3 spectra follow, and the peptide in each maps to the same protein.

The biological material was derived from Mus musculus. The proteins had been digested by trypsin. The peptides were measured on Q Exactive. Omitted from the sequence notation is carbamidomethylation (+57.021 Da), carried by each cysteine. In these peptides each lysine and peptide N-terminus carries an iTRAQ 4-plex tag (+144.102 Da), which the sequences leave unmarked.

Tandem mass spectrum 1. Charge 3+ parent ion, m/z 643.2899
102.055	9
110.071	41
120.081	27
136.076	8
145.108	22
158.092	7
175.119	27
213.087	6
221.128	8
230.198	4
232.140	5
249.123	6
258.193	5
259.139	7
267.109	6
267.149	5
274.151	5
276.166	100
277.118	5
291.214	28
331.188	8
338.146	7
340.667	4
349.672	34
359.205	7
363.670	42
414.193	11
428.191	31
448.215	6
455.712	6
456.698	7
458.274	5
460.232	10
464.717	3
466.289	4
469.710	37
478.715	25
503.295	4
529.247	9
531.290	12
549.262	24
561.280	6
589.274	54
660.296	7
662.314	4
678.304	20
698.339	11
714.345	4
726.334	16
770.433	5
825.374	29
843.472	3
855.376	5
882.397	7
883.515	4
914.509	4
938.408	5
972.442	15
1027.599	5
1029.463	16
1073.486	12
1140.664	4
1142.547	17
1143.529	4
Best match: WEEHETFFETGDTR (very high)
Matched peaks:
- 102.06: E immonium
- 110.07: H immonium
- 120.08: F immonium
- 145.11: tag ion
- 158.09: y1-NH3
- 175.12: y1
- 221.13: int TF-CO
- 249.12: int TF
- 259.14: y2-NH3
- 267.11: int EH
- 276.17: y2
- 277.12: int FE
- 331.19: b1
- 363.67: b4^2
- 428.19: b5^2
- 448.22: y4
- 460.23: b2
- 469.71: b6-H2O^2
- 478.72: b6^2
- 549.26: y5
- 561.28: a3
- 589.27: b3
- 660.30: y6-H2O
- 678.30: y6
- 698.34: a4
- 726.33: b4
- 825.37: y7
- 855.38: b5
- 938.41: b6-H2O
- 972.44: y8
- 1073.49: y9

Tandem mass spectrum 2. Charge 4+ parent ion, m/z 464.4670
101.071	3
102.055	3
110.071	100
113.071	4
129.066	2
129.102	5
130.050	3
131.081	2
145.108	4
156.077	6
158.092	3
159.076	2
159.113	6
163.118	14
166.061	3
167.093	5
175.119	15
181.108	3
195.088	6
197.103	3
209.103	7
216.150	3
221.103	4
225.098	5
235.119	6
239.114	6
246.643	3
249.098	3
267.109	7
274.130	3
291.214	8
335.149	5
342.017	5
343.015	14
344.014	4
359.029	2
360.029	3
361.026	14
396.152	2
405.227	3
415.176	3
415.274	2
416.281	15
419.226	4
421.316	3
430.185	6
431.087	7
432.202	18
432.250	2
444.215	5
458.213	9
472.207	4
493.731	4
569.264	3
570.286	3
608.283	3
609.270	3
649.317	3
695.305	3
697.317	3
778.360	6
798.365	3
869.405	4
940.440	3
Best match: HTHEEHAATGAHPCR (very high)
Matched peaks:
- 101.07: int GA-CO
- 102.06: E immonium
- 110.07: H immonium
- 129.07: int GA
- 131.08: int TG-CO
- 145.11: tag ion
- 158.09: y1-NH3
- 159.08: int TG
- 175.12: y1
- 181.11: int HA-CO
- 209.10: int HA
- 221.10: int TH-H2O
- 235.12: int HP
- 239.11: int TH
- 249.10: int HE-H2O
- 267.11: int HE
- 335.15: y2
- 396.15: int HEE
- 415.18: y3-NH3
- 432.20: y3
- 458.21: b6^2
- 493.73: b7^2
- 569.26: y4
- 608.28: b10^2
- 649.32: b4
- 697.32: y6
- 778.36: b5
- 798.37: y7
- 869.41: y8
- 940.44: y9

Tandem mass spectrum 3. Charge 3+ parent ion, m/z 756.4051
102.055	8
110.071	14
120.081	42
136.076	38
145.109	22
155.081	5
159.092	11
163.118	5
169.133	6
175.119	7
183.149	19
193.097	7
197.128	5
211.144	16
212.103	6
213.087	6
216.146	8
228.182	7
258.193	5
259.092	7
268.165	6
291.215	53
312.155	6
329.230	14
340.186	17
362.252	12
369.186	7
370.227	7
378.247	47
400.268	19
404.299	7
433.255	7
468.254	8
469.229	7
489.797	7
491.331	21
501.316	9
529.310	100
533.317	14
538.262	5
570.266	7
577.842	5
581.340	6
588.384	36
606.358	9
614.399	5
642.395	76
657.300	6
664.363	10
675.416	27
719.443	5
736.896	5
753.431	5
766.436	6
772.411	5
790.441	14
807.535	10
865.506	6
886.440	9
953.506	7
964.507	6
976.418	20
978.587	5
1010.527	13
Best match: AIAEIPLEEFGYDSPISK (very high)
Matched peaks:
- 102.06: E immonium
- 120.08: F immonium
- 136.08: Y immonium
- 145.11: tag ion
- 183.15: int IP-CO
- 211.14: int IP
- 216.15: b1
- 259.09: int EE
- 291.22: y1
- 329.23: b2
- 340.19: int EIP
- 378.25: y2
- 400.27: b3
- 468.25: y7-H2O^2
- 469.23: int PLEE
- 491.33: y3
- 501.32: a4
- 529.31: b4
- 588.38: y4
- 614.40: a5
- 642.40: b5
- 675.42: y5
- 790.44: y6
- 953.51: y7
- 1010.53: y8

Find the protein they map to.
Protein FAM221B (Fam221b, Q8C627).

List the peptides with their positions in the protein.
AIAEIPLEEFGYDSPISK (108-125), HTHEEHAATGAHPCR (419-433), WEEHETFFETGDTR (455-468).

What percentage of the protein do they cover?
47/487 residues (10%).